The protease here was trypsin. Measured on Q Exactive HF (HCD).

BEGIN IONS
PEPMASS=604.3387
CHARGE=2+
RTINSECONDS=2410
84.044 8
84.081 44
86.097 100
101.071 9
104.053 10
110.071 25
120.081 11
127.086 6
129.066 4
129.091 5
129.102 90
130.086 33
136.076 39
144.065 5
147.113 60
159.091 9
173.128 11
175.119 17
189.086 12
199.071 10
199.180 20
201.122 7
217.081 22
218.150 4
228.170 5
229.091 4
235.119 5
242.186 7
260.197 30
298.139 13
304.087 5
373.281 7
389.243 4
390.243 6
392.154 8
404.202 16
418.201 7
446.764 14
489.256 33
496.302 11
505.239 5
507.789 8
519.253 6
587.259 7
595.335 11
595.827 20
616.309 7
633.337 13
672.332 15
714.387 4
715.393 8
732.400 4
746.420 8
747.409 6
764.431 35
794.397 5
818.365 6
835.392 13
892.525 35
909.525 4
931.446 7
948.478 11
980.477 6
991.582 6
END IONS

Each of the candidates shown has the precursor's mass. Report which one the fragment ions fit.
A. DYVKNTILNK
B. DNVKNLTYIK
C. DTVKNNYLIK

(C)
Matched b and y ions stand at 1 for A, 3 for B and 12 for C.

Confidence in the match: almost certain
Labelled peaks:
147.11  y1
260.20  y2
373.28  y3
764.43  y6
892.53  y7
446.76  y7++
496.30  y8++
217.08  b2
672.33  b6
835.39  b7
418.20  b7++
948.48  b8
129.10  y1-H2O
130.09  y1-NH3
242.19  y2-H2O
747.41  y6-NH3
199.07  b2-H2O
298.14  b3-H2O
818.37  b7-NH3
931.45  b8-NH3
189.09  a2
595.34  p-H2O++
595.83  p-NH3++
173.13  int TV-CO
201.12  int TV
228.17  int VK
229.09  int NN
392.15  int NNY
505.24  int NNYL
84.08  imm(K-NH3)
86.10  imm(L/I)
136.08  imm(Y)